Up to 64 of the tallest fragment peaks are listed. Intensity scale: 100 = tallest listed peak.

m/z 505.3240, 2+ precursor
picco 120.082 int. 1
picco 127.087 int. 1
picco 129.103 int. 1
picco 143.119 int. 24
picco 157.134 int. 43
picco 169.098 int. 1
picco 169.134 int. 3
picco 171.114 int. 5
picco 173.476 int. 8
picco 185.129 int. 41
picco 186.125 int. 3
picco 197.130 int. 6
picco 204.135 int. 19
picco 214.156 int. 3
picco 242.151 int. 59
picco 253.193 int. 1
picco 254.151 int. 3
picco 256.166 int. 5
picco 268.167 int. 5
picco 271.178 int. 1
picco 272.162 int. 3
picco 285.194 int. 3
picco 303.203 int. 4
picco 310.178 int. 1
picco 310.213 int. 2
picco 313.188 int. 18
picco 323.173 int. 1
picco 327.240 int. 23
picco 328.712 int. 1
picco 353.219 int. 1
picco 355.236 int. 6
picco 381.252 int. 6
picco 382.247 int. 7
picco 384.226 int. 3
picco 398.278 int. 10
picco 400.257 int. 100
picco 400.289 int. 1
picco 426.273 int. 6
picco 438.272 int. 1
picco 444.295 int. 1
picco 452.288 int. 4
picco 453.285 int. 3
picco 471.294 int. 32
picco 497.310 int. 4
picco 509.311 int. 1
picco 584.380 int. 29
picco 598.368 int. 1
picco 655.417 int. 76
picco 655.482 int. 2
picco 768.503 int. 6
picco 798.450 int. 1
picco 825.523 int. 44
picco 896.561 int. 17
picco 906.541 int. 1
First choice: LAGIALAPVGK, almost certain
Modifications: none; Molecular formula: C47H84N12O12; Precursor mass error: +0.3 ppm; Intensity explained: 93%; Bond coverage: 9 of 10; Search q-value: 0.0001; Source protein: Membrane protein, putative (DVU_1762, Q72B74); Taxon: Nitratidesulfovibrio vulgaris
Explained peaks: y4 (400.26); y7 (655.42); b3 (242.15); y9 (825.52); a2 (157.13); b2 (185.13); y5 (471.29); y6 (584.38); int GI-28 (143.12); a4 (327.24); y2 (204.14); int AGIA (313.19); y10 (896.56); a5 (398.28); y4-18 (382.25); b5 (426.27); b4 (355.24); int LAPV (381.25); int PV (197.13); y8 (768.50); int GI (171.11); int APV (268.17); int ALA (256.17); y3 (303.20); int PVG (254.15); int PV-28 (169.13); y2-18 (186.13); a3 (214.16); y3-18 (285.19); y1-18 (129.10); int AP (169.10); int ALAP (353.22)

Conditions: In terms of species, the sample is from Nitratidesulfovibrio vulgaris str. Hildenborough. The sample: strain: Hildenborough DSM 644; material: whole cell pellet; treatment: no sulfamethoxazole; dose: 0 µM; medium: hydrogen, acetate, sulfate; time: day 31, late stationary phase; extract: tryptic digest of crude extract. Cleaved with trypsin. Recorded with HCD fragmentation (instrument: Orbitrap Fusion).